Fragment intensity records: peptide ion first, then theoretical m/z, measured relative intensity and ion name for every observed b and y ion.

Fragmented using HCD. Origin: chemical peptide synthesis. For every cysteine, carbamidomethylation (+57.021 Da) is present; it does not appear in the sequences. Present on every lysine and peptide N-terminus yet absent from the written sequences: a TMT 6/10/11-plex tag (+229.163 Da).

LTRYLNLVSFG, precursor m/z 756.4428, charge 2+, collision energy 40
223.108 29 y2+
310.140 4 y3+
343.254 14 b1+
438.779 9 b5++
444.302 6 b2+
495.800 100 b6++
552.342 50 b7++
600.403 6 b3+
601.877 20 b8++
645.393 10 b9++
763.466 2 b4+
876.550 3 b5+
990.593 23 b6+
1103.677 11 b7+
1169.631 3 y10+
1202.746 2 b8+

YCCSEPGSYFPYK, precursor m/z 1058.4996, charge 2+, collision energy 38
376.276 50 y1+
393.234 25 b1+
539.339 7 y2+
553.264 17 b2+
636.392 100 y3+
713.295 15 b3+
783.460 22 y4+
800.327 19 b4+
929.369 52 b5+
946.524 6 y5+
1026.422 3 b6+
1033.556 5 y6+
1083.444 6 b7+
1090.577 3 y7+
1170.476 11 b8+
1187.630 19 y8+
1333.539 11 b9+
1480.607 5 b10+

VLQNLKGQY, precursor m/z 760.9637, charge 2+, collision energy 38
329.239 100 b1+
442.323 45 b2+
570.381 35 b3+
577.887 42 b6++
596.848 26 y8++
606.397 18 b7++
670.427 27 b8++
684.424 34 b4+
724.419 35 y4+
797.508 21 b5+
837.503 16 y5+
951.546 24 y6+
1079.605 11 y7+
1192.689 36 y8+

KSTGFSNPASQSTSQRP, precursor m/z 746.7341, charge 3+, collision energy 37
116.071 2 y1+
272.172 3 y2+
294.218 3 b1++
337.734 3 b2++
388.258 7 b3++
400.230 3 y3+
416.768 13 b4++
487.262 6 y4+
490.302 23 b5++
529.765 12 y10++
533.818 33 b6++
587.428 5 b1+
588.310 7 y5+
590.840 100 b7++
639.366 11 b8++
674.885 21 b9++
675.342 21 y6+
718.401 9 b10++
775.508 2 b3+
782.430 5 b11++
803.401 11 y7+
825.946 3 b12++
832.529 4 b4+
876.470 1 b13++
890.433 39 y8+
961.470 20 y9+
979.598 5 b5+
984.015 2 b15++
1058.522 38 y10+
1066.630 7 b6+
1172.565 8 y11+
1180.673 20 b7+
1259.597 4 y12+